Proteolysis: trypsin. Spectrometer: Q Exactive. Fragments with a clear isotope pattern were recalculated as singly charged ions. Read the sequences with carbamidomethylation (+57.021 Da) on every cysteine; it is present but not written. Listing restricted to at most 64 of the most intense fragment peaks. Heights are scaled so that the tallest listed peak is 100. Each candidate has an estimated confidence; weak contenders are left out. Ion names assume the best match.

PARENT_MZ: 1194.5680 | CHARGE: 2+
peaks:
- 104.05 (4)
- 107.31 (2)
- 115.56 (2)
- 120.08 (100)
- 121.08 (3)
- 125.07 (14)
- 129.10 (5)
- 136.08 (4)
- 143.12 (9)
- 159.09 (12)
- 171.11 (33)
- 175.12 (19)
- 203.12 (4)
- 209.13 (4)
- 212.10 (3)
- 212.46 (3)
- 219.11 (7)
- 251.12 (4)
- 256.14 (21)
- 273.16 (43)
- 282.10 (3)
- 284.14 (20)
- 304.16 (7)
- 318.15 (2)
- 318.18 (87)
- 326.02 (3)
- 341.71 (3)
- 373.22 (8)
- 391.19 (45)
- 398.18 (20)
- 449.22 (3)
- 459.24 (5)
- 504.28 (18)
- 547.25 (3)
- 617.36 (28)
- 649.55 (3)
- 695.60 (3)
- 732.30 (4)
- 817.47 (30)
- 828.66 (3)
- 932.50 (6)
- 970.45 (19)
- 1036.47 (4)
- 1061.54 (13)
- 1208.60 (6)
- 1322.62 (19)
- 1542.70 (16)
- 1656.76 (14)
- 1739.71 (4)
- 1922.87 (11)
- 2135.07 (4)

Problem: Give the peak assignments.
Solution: 120.08: imm F, 318.18: b3, 391.19: y3, 171.11: b2, 817.47: y7, 617.36: y5, 256.14: int. PW-CO, 284.14: int. PW, 398.18: int. PWN, 175.12: y1, 970.45: y16^2, 504.28: y4, 1656.76: y14, 1061.54: y9, 159.09: imm W, 1922.87: y16-NH3, 143.12: a2, 219.11: int. AF, 304.16: y2, 1208.60: y10, 932.50: y8, 104.05: imm M, 136.08: imm Y, 732.30: int. PWNGYN, 449.22: b4

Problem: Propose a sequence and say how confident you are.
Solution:
1. VAFMPWNGYNFEDSILLSER, very strong

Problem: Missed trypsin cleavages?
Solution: No site was missed.

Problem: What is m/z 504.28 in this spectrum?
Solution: Ion: y4. m/z: 504.28. Corresponds to the last 4 residues (LSER), charge 1+.

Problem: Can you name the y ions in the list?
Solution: y1, y2, y3, y4, y5, y7, y8, y9, y10, y14 and y16.